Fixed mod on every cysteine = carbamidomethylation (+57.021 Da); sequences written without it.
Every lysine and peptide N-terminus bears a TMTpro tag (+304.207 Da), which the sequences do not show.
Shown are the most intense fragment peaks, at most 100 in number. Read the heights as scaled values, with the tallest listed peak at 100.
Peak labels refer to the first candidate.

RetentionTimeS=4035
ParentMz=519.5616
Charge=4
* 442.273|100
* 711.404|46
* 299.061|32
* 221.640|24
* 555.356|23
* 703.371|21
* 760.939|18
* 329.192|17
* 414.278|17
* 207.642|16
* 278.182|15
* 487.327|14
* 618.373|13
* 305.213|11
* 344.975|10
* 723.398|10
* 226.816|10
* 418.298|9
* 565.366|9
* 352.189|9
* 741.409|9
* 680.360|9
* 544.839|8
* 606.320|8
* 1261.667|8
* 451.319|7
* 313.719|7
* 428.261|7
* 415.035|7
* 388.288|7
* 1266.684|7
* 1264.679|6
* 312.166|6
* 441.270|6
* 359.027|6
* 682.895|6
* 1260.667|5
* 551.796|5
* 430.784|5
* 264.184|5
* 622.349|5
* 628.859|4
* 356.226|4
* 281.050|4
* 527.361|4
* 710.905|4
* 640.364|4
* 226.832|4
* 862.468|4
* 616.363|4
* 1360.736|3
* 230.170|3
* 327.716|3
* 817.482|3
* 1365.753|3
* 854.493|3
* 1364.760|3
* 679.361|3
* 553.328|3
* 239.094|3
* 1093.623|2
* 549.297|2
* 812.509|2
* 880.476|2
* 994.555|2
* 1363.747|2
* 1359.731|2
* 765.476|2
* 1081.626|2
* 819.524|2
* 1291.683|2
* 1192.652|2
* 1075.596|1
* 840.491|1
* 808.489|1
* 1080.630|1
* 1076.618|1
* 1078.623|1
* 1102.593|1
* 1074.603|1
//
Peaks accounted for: 329.192 = y3 | 428.261 = y4 | 430.784 = y5^2 | 487.327 = y6^2 | 544.839 = y7^2 | 618.373 = y8^2 | 682.895 = y9^2 | 711.404 = y10^2 | 760.939 = y11^2 | 817.482 = y12^2 | 442.273 = b1 | 221.640 = b1^2 | 555.356 = b2 | 278.182 = b2^2 | 327.716 = b3^2 | 356.226 = b4^2 | 840.491 = b5 | 551.796 = b7^2 | 312.166 = y3-NH3 | 414.278 = a1 | 527.361 = a2 | 808.489 = internal FDLK | 305.213 = intact tag
Candidates:
1. HLVGEFDLKVPGR: 0.99
Molecular formula: C83[13C]14H157N21[15N]4O24 | Monoisotopic mass: 2074.2184 Da | Intensity explained: 53% | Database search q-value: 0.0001 | From protein: UDP-N-acetylmuramate--L-alanine ligase (murC, P61676) | Location: 265-277 | Taxon: Bdellovibrio bacteriovorus | Order taken from the database: P11-R13
Likely also present: FTSTLPGISSSR/3 at m/z 519.63, with 549.297 = y5 | 553.328 = b2 | 606.320 = y6 | 640.364 = b3 | 703.371 = y7 | 741.409 = b4 | 854.493 = b5

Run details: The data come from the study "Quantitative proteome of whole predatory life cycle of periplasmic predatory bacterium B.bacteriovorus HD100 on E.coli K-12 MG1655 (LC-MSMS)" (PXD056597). Species: Bdellovibrio bacteriovorus HD100. Sample conditions: strain: HD100 and K-12 MG1655; material: cell pellet; genotype: wild type; medium: Ca/HEPES buffer. Peptides were produced with trypsin as the protease. The spectra were recorded on Orbitrap Fusion Lumos.